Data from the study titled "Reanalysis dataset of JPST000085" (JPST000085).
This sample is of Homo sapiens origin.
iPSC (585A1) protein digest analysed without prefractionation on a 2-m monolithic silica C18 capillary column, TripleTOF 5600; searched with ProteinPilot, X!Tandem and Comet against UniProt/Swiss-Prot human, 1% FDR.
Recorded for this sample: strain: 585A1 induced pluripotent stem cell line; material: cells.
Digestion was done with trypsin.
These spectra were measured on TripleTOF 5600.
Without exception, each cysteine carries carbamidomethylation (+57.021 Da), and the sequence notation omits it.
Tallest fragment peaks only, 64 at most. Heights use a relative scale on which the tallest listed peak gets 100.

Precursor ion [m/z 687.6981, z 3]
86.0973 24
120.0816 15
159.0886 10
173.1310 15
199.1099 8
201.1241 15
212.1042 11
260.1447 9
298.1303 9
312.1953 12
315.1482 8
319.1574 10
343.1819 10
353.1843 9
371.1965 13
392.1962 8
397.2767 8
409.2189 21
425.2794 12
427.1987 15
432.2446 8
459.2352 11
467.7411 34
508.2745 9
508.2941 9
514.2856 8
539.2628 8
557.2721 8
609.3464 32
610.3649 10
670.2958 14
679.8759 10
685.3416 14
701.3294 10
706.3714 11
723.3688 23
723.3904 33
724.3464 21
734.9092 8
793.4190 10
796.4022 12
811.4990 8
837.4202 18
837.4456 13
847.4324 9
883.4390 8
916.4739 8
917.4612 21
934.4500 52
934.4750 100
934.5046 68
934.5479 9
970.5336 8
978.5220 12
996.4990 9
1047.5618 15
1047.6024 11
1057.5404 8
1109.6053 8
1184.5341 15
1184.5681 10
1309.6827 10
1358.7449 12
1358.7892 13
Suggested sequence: SLSTWQPTLLPNNTVFSR (high, 99%)
Monoisotopic mass: 2060.0691 Da
Error: +1.6 ppm
Intensity explained: 48%
Backbone bonds with an ion: 8 of 17
Source protein: Zinc finger MYM-type protein 3 (ZMYM3, Q14202)
Residues: 1171-1188
Taxon: Homo sapiens
Fragment assignments:
934.48  y8
467.74  y8^2
86.10  immonium L/I
723.37  y6
917.46  y8-NH3
409.22  y3
837.42  y7
120.08  immonium F
173.13  a2
201.12  b2
1047.56  y9
685.34  b6-H2O
371.20  b4-H2O
1358.74  y12
425.28  internal PTLL
978.52  y17-H2O^2
459.24  y8-NH3^2
212.10  internal PN
679.88  y12^2
353.18  y6-H2O^2
508.29  y4
199.11  internal PT
557.27  b5-H2O
916.47  y8-H2O
315.15  internal WQ
734.91  y13-H2O^2
1109.61  b10-H2O
883.44  b8-H2O
392.20  y3-NH3